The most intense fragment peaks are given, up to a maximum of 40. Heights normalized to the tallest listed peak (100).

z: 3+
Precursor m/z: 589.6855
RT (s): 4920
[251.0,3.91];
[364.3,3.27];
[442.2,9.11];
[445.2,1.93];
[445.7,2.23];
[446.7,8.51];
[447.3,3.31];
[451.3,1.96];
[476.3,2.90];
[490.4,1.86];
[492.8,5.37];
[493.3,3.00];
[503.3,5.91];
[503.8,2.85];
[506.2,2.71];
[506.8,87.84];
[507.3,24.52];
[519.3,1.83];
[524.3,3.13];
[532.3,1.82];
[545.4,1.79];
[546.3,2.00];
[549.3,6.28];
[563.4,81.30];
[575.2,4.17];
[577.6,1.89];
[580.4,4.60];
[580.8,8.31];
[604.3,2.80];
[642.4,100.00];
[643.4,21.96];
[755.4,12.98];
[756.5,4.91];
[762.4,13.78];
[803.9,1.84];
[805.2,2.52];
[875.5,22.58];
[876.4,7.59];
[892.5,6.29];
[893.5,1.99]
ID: [TMTpro]-LTNELHIPVLASR
ID confidence: 99%
Modifications: a TMTpro tag on the N-terminus
Molecular formula: C73[13C]7H136N20[15N]2O22
Calculated monoisotopic mass: 1766.0375 Da
Mass error: -1.6 ppm
Matched intensity: 78%
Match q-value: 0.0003
Protein: Amino acid ABC transporter substrate-binding protein (KY5_4971, A0A291QE60)
Observed mass: 1766.035 Da
Fragment annotation: y8 2+ 446.7, y9 2+ 503.3, b6 2+ 506.8, b2 519.3, y5 545.4, b7 2+ 563.4, y6 642.4, y6 isotope 643.4, y7 755.4, y7 isotope 756.5, b4 762.4, b5 875.5, b5 isotope 876.4, y8 892.5, y8 isotope 893.5

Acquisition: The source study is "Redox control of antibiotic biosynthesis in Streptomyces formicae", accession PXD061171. Derived from Streptomyces formicae. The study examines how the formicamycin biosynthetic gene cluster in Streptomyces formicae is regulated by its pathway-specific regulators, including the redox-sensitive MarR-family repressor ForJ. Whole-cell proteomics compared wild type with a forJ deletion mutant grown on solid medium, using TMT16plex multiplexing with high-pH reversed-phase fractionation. Sample conditions: material: whole-cell biomass; medium: SFM agar; time: 5 days growth. For digestion, trypsin was used. Instrument = Orbitrap Eclipse; fragmentation = CID. The fragment scans are low resolution (about ±0.5 m/z).